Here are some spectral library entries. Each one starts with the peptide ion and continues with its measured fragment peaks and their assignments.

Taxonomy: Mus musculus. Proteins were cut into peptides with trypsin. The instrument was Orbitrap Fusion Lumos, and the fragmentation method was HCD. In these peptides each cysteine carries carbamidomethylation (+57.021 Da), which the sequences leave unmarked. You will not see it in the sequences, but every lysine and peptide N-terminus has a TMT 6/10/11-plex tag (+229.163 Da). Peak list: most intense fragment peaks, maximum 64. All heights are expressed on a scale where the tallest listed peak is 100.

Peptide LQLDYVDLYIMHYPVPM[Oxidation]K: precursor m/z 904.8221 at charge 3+
(120.081, 2) / (136.076, 24) "imm. Y" / (169.133, 3) "internal PV-CO" / (178.200, 15)
(178.207, 3) / (197.128, 2) "internal PV" / (215.102, 3) "internal VD" / (230.170, 23) "tag ion"
(241.112, 2) "internal MH-CO" / (261.123, 2) "internal YP" / (269.107, 7) "internal MH" / (273.135, 8) "internal HY-CO"
(277.154, 2) "internal LY" / (301.129, 7) "internal HY" / (301.244, 3) / (310.686, 4) "y3 2+"
(315.259, 3) "a1" / (339.692, 2) / (343.254, 5) "b1" / (376.276, 22) "y1"
(378.166, 4) "internal DYV" / (431.747, 5) / (432.170, 4) "internal MHY" / (433.297, 2)
(459.313, 3) "y2-CH4SO" / (466.298, 4) / (471.313, 11) "b2" / (481.282, 8)
(489.359, 4) / (530.349, 2) / (538.795, 5) / (555.364, 3)
(556.366, 78) "y3-CH4SO" / (556.392, 2) / (584.397, 7) "b3" / (595.337, 4)
(620.364, 34) "y3" / (655.434, 9) "y4-CH4SO" / (676.869, 2) / (698.423, 2)
(699.424, 40) "b4" / (704.451, 2) / (719.431, 2) "y4" / (742.467, 3)
(751.485, 2) / (752.487, 46) "y5-CH4SO" / (801.460, 2) / (816.485, 17) "y5"
(834.493, 3) "a5" / (837.548, 2) / (862.487, 30) "b5" / (915.549, 13) "y6-CH4SO"
(961.555, 15) "b6" / (979.548, 4) "y6" / (1052.608, 4) "y7-CH4SO" / (1075.581, 4)
(1076.582, 100) "b7" / (1161.670, 4) "a8" / (1188.664, 2) / (1189.666, 59) "b8"
(1324.734, 7) "a9" / (1352.729, 45) "b9" / (1465.813, 24) "b10" / (1596.851, 12) "b11"
ID confidence: 99%